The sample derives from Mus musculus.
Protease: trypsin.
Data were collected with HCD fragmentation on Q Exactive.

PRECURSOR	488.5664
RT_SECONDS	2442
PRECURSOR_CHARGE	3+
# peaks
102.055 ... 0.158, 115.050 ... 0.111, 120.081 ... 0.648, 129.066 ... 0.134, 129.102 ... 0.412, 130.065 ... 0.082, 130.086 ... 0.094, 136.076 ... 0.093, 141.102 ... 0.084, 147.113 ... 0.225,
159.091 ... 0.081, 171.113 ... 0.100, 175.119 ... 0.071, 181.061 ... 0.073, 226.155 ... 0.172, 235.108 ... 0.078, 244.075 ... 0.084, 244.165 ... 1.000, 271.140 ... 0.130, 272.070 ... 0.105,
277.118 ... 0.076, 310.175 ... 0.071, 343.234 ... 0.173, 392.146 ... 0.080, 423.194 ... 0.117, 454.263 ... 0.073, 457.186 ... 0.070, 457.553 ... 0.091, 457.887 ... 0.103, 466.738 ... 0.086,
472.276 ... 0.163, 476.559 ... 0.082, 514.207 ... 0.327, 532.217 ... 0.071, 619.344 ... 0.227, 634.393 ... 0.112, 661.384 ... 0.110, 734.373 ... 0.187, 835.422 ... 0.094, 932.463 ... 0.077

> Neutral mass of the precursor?
With 1.00728 as the proton mass, (m/z − 1.00728) × 3 = 1462.677 Da.

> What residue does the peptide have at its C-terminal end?
K, lysine.

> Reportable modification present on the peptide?
Yes. Mods: carbamidomethylation on C2 and a diglycine remnant of ubiquitin on K3.

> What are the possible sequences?
1. EC(cam)K(gg)PTDFEVPK (almost certain, 99%)

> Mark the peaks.
y2 = 244.165; imm. F = 120.081; y1-18 = 129.102; b3-18 = 514.207; y5 = 619.344; y1 = 147.113; y6 = 734.373; y3 = 343.234; y2-18 = 226.155; y4 = 472.276; a1 = 102.055; b2-18 = 272.070; y1-17 = 130.086; y7 = 835.422; y8^2 = 466.738; internal DFE = 392.146; y8 = 932.463; internal FE = 277.118; y4-18 = 454.263; b3 = 532.217; y5^2 = 310.175

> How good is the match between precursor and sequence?
The calculated m/z is 488.5660, so the error is +0.8 ppm.